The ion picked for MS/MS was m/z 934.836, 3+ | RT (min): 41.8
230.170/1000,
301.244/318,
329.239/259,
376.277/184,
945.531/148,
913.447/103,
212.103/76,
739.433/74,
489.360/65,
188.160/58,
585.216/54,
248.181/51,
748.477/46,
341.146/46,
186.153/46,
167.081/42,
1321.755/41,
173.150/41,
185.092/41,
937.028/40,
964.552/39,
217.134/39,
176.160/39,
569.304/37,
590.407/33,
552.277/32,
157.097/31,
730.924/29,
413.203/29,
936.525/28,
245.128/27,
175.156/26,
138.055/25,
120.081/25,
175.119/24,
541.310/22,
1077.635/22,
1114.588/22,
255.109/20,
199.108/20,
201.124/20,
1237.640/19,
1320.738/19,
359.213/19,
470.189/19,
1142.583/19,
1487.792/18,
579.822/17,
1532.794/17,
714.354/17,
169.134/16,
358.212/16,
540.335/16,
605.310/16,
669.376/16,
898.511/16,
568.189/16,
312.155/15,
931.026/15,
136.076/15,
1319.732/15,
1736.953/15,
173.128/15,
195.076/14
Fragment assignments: 376.277 = y1; 489.360 = y2; 590.407 = y3; 748.477 = y5; 964.552 = y7; 1077.635 = y8; 1321.755 = y10; 739.433 = y11++; 945.531 = y15++; 1237.640 = y20++; 329.239 = b1; 540.335 = b3; 669.376 = b4; 913.447 = b6; 730.924 = y11-NH3++; 936.525 = y15-H2O++; 301.244 = a1; 157.097 = int(PS-CO); 167.081 = int(PS-H2O); 173.128 = int(SL-CO); 185.092 = int(PS); 201.124 = int(SL); 212.103 = int(PN); 217.134 = int(PF-CO); 245.128 = int(PF); 341.146 = int(PNE); 358.212 = int(PFI); 413.203 = int(DPSL); 470.189 = int(PNEE); 569.304 = int(PSLDR); 585.216 = int(PNEED); 120.081 = imm F; 230.170 = tag ion; 937.028 = y15-H2O++ M+1
Peptide: [TMT6plex]-VPNEEDPSLDRPFISEGTTLK[TMT6plex], probability 99%
Calculated monoisotopic mass: 2801.4853 Da
Explained intensity: 81%
Organism: Rattus norvegicus
Observed mass: 2801.486 Da
Order not fixed by the main ion series: P2-N3, E5-D6, P7-D10, P12-F13, S15-E16, G17-T18

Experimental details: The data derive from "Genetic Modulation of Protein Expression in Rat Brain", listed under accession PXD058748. The sample was prepared from Rattus norvegicus. Sample details: material: whole brain. Digestion was done with trypsin. Fragmentation: HCD; instrument: Orbitrap Fusion.